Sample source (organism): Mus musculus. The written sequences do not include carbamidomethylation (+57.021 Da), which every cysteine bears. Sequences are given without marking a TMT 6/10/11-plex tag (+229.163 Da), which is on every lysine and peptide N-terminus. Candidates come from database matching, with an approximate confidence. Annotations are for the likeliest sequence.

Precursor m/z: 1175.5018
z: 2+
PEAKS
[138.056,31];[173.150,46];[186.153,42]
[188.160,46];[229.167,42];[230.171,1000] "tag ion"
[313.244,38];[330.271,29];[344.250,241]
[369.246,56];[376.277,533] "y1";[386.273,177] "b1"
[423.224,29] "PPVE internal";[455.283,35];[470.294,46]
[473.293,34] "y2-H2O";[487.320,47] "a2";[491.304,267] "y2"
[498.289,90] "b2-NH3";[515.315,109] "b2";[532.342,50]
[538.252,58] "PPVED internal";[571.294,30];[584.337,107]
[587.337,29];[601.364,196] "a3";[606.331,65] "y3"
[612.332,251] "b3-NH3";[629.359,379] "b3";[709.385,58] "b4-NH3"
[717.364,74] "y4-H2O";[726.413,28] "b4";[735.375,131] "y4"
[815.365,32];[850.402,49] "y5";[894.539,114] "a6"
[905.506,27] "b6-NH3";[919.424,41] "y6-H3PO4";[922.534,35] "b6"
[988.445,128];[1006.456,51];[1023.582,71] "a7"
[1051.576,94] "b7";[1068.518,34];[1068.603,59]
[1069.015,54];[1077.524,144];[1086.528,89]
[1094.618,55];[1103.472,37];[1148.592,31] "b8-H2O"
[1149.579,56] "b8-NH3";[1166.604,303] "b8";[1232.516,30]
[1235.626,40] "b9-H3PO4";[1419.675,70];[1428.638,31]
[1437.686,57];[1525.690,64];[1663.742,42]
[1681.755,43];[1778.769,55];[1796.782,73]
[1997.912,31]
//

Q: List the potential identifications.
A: RENPPVEDS(ph)S(ph)DEDDK
Confidence: confident
Alternatives: none close

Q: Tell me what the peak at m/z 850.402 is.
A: The ion y5 accounts for m/z 850.402: the last 5 residues (DEDDK), charge 1+.